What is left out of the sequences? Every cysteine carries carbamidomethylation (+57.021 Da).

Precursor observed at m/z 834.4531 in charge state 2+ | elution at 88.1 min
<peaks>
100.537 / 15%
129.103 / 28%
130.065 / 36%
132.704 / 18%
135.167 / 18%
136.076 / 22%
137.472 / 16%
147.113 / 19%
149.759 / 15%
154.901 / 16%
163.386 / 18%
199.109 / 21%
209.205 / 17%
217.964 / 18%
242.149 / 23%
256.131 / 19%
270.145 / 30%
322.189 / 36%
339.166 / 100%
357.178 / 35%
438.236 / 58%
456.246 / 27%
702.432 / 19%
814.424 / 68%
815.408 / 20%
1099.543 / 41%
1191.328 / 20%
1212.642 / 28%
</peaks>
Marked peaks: {"y1-H2O": 129.103, "y1": 147.113, "b2": 199.109, "a3": 242.149, "b3": 270.145, "b4-H2O": 339.166, "b4": 357.178, "b5-H2O": 438.236, "b5": 456.246, "y7": 814.424, "y10": 1099.543, "y11": 1212.642}
Suggested sequence: [Formyl]-LGASVIGIDPVDENIK
P(correct): 40%
Measured neutral mass: 1666.892 Da

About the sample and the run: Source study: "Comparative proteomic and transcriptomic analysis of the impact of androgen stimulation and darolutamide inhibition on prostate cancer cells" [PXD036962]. Sample from Homo sapiens. Conditions of this sample: strain: VCaP; material: prostate cancer cell line. The proteins underwent trypsin digestion. Fragmentation was carried out by HCD, with Q Exactive Plus as the instrument.